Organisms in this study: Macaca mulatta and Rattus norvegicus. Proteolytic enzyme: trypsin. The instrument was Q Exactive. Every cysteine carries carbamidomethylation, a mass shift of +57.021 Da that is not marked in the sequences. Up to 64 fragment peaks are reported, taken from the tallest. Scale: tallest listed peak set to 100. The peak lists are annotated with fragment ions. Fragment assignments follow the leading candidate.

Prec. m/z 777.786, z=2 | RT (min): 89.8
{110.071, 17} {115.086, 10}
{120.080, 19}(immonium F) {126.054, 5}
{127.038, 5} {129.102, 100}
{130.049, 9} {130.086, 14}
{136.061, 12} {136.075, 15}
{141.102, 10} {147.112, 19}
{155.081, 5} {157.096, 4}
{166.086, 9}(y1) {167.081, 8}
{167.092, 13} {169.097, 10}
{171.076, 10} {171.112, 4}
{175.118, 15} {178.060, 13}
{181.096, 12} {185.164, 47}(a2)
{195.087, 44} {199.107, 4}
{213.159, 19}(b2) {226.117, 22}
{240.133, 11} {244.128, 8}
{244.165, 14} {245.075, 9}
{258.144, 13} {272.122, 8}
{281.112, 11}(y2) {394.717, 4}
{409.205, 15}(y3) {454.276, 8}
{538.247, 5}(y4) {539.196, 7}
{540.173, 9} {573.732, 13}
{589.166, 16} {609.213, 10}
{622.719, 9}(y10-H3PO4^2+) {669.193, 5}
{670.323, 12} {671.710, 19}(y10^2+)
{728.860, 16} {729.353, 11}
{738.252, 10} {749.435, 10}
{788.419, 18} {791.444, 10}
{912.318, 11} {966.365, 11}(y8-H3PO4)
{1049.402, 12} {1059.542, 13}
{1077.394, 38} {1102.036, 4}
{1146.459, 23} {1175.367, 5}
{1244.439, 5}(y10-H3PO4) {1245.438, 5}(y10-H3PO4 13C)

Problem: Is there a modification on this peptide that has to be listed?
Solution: Yes; phosphorylation on T4 and phosphorylation on S5.

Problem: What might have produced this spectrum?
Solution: VLPT(ph)S(ph)DDEEKDF
Est. probability: 99%

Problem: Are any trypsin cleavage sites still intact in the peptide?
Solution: 1 altogether: after K10.

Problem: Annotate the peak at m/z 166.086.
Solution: The ion y1 accounts for m/z 166.086: the last residue (F), charge 1+.

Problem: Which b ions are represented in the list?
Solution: b2.

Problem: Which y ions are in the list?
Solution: y1, y2, y3, y4 and y10.